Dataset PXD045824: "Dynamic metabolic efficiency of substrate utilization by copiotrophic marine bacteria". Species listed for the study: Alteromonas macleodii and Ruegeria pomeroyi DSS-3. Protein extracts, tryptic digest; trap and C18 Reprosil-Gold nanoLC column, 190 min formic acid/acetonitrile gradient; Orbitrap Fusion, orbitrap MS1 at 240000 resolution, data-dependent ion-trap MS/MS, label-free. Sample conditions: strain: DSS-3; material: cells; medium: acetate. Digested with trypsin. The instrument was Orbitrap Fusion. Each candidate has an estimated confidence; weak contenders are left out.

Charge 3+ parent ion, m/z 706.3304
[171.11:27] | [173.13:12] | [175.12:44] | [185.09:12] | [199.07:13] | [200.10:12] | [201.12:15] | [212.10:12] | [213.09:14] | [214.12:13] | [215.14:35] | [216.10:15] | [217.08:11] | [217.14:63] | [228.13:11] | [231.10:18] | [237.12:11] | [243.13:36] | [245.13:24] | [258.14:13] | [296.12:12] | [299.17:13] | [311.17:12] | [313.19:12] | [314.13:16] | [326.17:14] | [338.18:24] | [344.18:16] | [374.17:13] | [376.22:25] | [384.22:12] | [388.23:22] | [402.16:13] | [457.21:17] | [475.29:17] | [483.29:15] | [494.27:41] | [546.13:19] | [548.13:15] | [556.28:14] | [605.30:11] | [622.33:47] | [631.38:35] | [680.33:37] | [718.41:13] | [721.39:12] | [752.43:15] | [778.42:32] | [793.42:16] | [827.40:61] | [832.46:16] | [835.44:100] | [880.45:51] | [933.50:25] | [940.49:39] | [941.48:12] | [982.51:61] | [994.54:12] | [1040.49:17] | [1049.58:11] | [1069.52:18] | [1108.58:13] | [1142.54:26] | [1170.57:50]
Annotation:
175.12 → y1 +R
338.18 → y2 +Y
494.27 → y4 +GV
622.33 → y5 +Q
721.39 → y6 +V
778.42 → y7 +G
835.44 → y8 +G
982.51 → y9 +F
1142.54 → y10 +C[Carbamidomethyl]
245.13 → b2 +MI
374.17 → b3 +E
605.30 → y5-NH3
457.21 → b4-H2O
556.28 → b5-H2O
217.14 → a2
214.12 → GGV internal
326.17 → IET-H2O internal
344.18 → IET internal
384.22 → VQGV internal
402.16 → SENA internal
Top hit: MIETVSENAC[Carbamidomethyl]FGGVQGVYR
Confidence: confident, 99%
Elemental formula: C90H141N25O30S2
Precursor error: -1.1 ppm
Explained intensity: 40%
Cleavages seen: 11 of 18
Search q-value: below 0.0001
From protein: S-formylglutathione hydrolase (SPO3829, Q5LLU2)
Position in protein: 1-19
Protein's organism: Ruegeria pomeroyi
Precursor neutral mass: 2115.969 Da
Order taken from the database: M1-I2, T4-A9, G16-V17
Probable co-eluting peptide: VAQALSSLPSEVTNSGVVTQK, 3+, precursor 705.71. Ions: b2 171.11, b3 299.17, y3 376.22, y4 475.29, b5 483.29, y6 631.38, y9 933.50